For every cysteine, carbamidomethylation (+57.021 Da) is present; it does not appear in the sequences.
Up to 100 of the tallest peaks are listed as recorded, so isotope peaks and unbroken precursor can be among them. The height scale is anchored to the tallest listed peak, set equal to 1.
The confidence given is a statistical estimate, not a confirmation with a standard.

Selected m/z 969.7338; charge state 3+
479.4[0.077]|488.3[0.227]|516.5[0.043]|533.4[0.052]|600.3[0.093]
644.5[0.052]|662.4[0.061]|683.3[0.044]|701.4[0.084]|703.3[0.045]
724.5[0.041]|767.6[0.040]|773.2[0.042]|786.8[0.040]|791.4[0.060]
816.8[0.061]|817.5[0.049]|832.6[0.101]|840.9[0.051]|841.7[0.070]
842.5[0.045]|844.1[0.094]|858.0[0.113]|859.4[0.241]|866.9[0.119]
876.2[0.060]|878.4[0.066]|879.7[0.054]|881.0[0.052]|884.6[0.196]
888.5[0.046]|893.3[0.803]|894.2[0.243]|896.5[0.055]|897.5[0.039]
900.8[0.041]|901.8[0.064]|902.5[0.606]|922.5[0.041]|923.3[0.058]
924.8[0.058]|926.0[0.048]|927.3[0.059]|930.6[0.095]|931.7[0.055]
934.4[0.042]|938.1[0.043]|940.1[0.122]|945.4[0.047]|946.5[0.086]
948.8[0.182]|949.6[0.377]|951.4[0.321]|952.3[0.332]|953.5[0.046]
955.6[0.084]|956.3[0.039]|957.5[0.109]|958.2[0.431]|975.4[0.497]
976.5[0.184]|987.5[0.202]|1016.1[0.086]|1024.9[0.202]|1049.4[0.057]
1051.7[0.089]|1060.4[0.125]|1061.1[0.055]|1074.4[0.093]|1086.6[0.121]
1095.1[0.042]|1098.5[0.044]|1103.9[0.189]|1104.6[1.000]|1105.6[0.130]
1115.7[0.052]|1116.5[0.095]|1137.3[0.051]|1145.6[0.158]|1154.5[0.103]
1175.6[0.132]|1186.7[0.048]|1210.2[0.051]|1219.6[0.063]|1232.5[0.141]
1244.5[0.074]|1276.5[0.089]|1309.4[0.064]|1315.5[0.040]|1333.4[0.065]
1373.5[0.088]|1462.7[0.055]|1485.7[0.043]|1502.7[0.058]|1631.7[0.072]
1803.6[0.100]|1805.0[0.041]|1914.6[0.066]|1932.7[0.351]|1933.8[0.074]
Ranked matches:
1. VNEQETSAQEQEEETAEPSEENEDR (99%)
PTMs: none | Formula: C113H175N33O57 | Share of listed intensity explained: 61% | Bonds covered: 17 of 24 | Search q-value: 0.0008 | Protein: RNA polymerase II degradation factor 1 (DEF1, P35732) | Protein's organism: Saccharomyces cerevisiae
Peak assignments: {"488.3": "y8++", "533.4": "y4", "600.3": "b5", "662.4": "y5", "683.3": "b6-H2O", "701.4": "b6", "703.3": "y12++", "791.4": "y6", "832.6": "y14++", "858.0": "b15-H2O++", "859.4": "b8", "866.9": "b15++", "878.4": "y7", "893.3": "b16-H2O++", "896.5": "y15++", "902.5": "b16++", "957.5": "y8-H2O", "958.2": "b17-H2O++", "975.4": "y8", "976.5": "y8 iso1", "987.5": "b9", "1024.9": "y17++", "1051.7": "y18-H2O++", "1060.4": "y18++", "1086.6": "y9-H2O", "1098.5": "b10-H2O", "1103.9": "y19++", "1104.6": "y9", "1105.6": "y9 iso1", "1116.5": "b10", "1145.6": "y20-H2O++", "1154.5": "y20++", "1175.6": "y10", "1244.5": "b11", "1276.5": "y11", "1373.5": "b12", "1485.7": "b13-NH3", "1502.7": "b13", "1631.7": "b14", "1932.7": "b17", "1933.8": "b17 iso1"}

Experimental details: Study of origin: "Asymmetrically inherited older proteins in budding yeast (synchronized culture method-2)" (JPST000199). Source organism: Saccharomyces cerevisiae. Conditions of this sample: run type: fraction series; material: mother cells; time: one synchronized cell cycle from virgin G1 cells; fraction: 1. Protein digestion was performed with trypsin. What were the spectra measured on? LTQ Orbitrap. MS2 resolution: low (0.5 m/z tolerance).